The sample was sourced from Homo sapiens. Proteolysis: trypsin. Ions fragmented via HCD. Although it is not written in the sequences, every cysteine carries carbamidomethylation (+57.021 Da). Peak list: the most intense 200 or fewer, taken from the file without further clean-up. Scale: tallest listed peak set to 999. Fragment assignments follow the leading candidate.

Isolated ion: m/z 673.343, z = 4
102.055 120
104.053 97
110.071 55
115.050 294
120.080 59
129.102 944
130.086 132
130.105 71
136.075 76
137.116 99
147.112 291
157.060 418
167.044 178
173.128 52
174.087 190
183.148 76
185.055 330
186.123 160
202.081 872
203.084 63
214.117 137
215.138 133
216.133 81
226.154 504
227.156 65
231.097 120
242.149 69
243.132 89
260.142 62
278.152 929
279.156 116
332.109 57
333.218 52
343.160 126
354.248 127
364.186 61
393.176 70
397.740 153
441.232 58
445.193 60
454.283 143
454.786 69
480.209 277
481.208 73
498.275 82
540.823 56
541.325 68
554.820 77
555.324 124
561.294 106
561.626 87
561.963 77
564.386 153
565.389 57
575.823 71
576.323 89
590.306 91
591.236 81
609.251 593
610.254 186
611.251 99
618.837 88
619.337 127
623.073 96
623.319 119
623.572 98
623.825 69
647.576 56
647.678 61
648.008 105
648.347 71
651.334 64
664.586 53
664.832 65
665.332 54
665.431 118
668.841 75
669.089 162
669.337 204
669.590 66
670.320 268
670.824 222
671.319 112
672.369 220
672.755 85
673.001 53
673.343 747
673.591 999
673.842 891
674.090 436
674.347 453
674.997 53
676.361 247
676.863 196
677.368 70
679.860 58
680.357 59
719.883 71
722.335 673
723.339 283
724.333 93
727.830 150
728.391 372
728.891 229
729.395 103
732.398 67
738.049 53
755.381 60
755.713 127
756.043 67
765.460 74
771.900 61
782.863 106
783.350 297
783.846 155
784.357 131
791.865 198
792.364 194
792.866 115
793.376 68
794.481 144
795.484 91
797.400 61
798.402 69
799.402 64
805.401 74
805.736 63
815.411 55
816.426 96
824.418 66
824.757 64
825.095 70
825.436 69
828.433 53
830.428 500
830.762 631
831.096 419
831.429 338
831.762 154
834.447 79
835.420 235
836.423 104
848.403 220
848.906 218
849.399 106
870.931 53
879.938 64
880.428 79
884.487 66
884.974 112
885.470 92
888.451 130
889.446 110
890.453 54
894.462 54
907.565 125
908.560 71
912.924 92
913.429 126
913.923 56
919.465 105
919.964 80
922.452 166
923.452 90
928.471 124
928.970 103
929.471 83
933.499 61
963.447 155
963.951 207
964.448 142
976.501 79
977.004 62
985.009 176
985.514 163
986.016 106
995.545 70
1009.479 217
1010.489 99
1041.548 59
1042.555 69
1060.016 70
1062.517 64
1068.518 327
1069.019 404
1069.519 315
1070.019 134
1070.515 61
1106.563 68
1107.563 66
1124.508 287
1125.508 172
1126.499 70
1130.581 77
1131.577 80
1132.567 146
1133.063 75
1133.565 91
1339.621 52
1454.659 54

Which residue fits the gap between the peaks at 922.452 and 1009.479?
The spacing of 87.027 matches serine (S), whose residue mass is 87.032.

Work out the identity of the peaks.
147.112 [y1]; 278.152 [y2]; 393.176 [y3]; 480.209 [y4]; 609.251 [y5]; 722.335 [y6]; 835.420 [y7]; 922.452 [y8]; 1009.479 [y9]; 1124.508 [y10]; 1339.621 [y12]; 670.320 [y12++]; 1454.659 [y13]; 727.830 [y13++]; 791.865 [y14++]; 848.403 [y15++]; 912.924 [y16++]; 963.447 [y17++]; 1068.518 [y19++]; 1132.567 [y20++]; 755.381 [y20+++]; 830.428 [y22+++]; 623.073 [y22++++]; 202.081 [b2]; 214.117 [b4++]; 555.324 [b5]; 765.460 [b7]; 995.545 [b9]; 498.275 [b9++]; 554.820 [b10++]; 676.361 [b12++]; 719.883 [b13++]; 561.294 [b15+++]; 590.306 [b16+++]; 928.471 [b17++]; 985.009 [b18++]; 1041.548 [b19++]; 129.102 [y1-H2O]; 130.086 [y1-NH3]; 260.142 [y2-H2O]; 591.236 [y5-H2O]; 782.863 [y14-H2O++]; 783.350 [y14-NH3++]; 1060.016 [y19-NH3++]; 185.055 [b2-NH3]; 919.465 [b17-H2O++]; 976.501 [b18-NH3++]; 174.087 [a2]; 668.841 [precursor-H2O++++]; 669.089 [precursor-NH3++++]; 673.343 [precursor++++]; 215.138 [internal IT]; 216.133 [internal SK]; 226.154 [internal PK]; 231.097 [internal TE]; 242.149 [internal IQ]; 243.132 [internal EI]; 332.109 [internal ESD]; 354.248 [internal PKK]; 441.232 [internal PITE]; 445.193 [internal LESD]; 564.386 [internal PKKPI]; 665.431 [internal PKKPIT]; 102.055 [imm(E)]; 104.053 [imm(M)]; 130.105 [y1-H2O iso1]; 203.084 [b2 iso1]; 227.156 [internal PK iso1]; 279.156 [y2 iso1]; 561.626 [b15+++ iso1]; 561.963 [b15+++ iso2]; 565.389 [internal PKKPI iso1]; 610.254 [y5 iso1]; 623.319 [y22++++ iso1]; 623.572 [y22++++ iso2]; 623.825 [y22++++ iso3]; 669.337 [precursor-NH3++++ iso1]; 669.590 [precursor-NH3++++ iso2]; 670.824 [y12++ iso1]; 673.591 [precursor++++ iso1]; 673.842 [precursor++++ iso2]; 674.090 [precursor++++ iso3]; 676.863 [b12++ iso1]; 677.368 [b12++ iso2]; 723.339 [y6 iso1]; 755.713 [y20+++ iso1]; 756.043 [y20+++ iso2]; 783.846 [y14-NH3++ iso1]; 792.364 [y14++ iso1]; 792.866 [y14++ iso2]; 830.762 [y22+++ iso1]; 831.096 [y22+++ iso2]; 831.429 [y22+++ iso3]; 836.423 [y7 iso1]; 848.906 [y15++ iso1]; 913.429 [y16++ iso1]; 913.923 [y16++ iso2]; 919.964 [b17-H2O++ iso1]; 923.452 [y8 iso1]; 928.970 [b17++ iso1]; 929.471 [b17++ iso2]; 963.951 [y17++ iso1]; 964.448 [y17++ iso2]; 977.004 [b18-NH3++ iso1]; 985.514 [b18++ iso1]; 986.016 [b18++ iso2]; 1010.489 [y9 iso1]; 1069.019 [y19++ iso1]; 1069.519 [y19++ iso2]; 1070.019 [y19++ iso3]; 1125.508 [y10 iso1]; 1133.063 [y20++ iso1]; 1133.565 [y20++ iso2]

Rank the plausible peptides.
SNPKKPITEIQDSKDSSLLESDMK 99%